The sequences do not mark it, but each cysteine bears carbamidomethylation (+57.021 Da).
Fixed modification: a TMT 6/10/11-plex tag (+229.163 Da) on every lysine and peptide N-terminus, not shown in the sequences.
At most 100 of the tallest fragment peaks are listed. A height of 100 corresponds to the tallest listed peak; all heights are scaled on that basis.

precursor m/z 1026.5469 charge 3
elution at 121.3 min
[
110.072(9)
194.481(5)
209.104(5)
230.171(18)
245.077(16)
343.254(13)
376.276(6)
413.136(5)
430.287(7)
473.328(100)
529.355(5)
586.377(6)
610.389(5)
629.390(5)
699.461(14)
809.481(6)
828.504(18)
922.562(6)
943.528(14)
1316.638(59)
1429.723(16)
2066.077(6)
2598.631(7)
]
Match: LSVGLEDEEDIIADLDQALGAAHPK
Assignment confidence: 0.99
Other possibilities: none
Modifications: only the fixed ones | Elemental formula: C129[13C]8H223N31[15N]2O46 | Calculated mass: 3076.6334 Da | Mass error: -4.7 ppm | Explained intensity: 92% | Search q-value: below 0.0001 | Taxon: Danio rerio | Residues whose order the peaks leave open: E8-D10, I12-A18, G20-A22
Annotation: y2+ at 473.33 | b10+ at 1316.64 | tag ion at 230.17 | b6+ at 828.50 | b11+ at 1429.72 | internal ED at 245.08 | b5+ at 699.46 | b7+ at 943.53 | b1+ at 343.25 | imm H at 110.07 | b2+ at 430.29 | y1+ at 376.28 | y6+ at 809.48 | b4+ at 586.38 | y7+ at 922.56 | b3+ at 529.36 | y3+ at 610.39 | internal AH at 209.10

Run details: Material from Danio rerio was analysed. Recorded for this sample: material: testis; time: 21 days exposure. Enzyme used for proteolysis: trypsin. Measurements were performed with Q Exactive as the instrument.